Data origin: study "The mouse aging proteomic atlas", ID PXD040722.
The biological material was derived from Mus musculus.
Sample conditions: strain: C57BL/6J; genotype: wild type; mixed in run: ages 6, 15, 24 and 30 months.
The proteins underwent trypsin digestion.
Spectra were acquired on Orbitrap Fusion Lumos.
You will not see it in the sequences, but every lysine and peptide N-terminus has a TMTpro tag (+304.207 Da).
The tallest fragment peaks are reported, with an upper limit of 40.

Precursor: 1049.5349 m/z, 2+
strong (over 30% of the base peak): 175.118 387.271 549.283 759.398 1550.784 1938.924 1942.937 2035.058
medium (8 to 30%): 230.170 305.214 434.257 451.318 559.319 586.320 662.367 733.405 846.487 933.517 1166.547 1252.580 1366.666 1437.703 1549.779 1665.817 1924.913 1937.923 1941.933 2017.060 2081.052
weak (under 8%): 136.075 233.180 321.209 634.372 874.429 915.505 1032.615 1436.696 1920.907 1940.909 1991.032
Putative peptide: EDIALSYQDAEGDLVR
Confidence: very high, 99%
Not ruled out: nothing close
Mods: only the fixed ones | Formula: C84[13C]7H145N21[15N]2O33 | Monoisotopic mass: 2097.0551 Da | Matched intensity: 47% | Backbone bonds with an ion: 11 of 15 | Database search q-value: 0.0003 | Protein: Neutrophil cytosol factor 4 (Ncf4, P97369) | Protein positions: 281-296 | Order not fixed by the main ion series: Y7-Q8, A10-E11, G12-D13, L14-V15
Fragment annotation:
mz,ion
549.28,b2
759.40,y7
387.27,y3
175.12,y1
733.41,b4
559.32,y5
662.37,b3
434.26,b1
846.49,b5
1252.58,y11
1549.78,y14
305.21,cleaved tag
933.52,b6
1436.70,y13
874.43,y8
136.08,immonium Y
915.51,b6-H2O
634.37,a3